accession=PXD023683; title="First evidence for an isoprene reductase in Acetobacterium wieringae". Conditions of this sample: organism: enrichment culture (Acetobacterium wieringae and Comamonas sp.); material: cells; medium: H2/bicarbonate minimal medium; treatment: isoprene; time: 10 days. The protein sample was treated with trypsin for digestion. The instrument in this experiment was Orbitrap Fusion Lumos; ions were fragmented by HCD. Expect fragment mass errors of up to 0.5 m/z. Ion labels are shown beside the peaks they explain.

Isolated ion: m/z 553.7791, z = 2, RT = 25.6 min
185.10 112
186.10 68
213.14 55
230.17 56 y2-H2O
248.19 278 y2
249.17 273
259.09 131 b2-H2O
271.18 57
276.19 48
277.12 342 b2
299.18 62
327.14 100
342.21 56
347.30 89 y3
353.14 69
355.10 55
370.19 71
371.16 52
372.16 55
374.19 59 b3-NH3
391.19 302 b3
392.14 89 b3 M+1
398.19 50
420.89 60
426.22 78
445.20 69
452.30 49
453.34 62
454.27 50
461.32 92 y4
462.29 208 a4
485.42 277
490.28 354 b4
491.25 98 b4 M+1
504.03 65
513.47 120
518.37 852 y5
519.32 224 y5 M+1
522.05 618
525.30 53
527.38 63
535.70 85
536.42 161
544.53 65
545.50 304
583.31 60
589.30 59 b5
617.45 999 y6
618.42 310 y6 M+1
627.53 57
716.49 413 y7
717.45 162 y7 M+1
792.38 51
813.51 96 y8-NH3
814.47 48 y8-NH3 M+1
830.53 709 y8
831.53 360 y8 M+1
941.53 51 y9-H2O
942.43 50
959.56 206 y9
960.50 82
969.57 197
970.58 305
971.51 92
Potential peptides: {"M(ox)ENVVGNVTK": "almost certain, 99%"}
Mods: oxidation on M1; Elemental formula: C45H79N13O17S; Monoisotopic mass: 1105.5438 Da; Measured neutral mass: 1105.544 Da; Order not shown by the fragments: T9-K10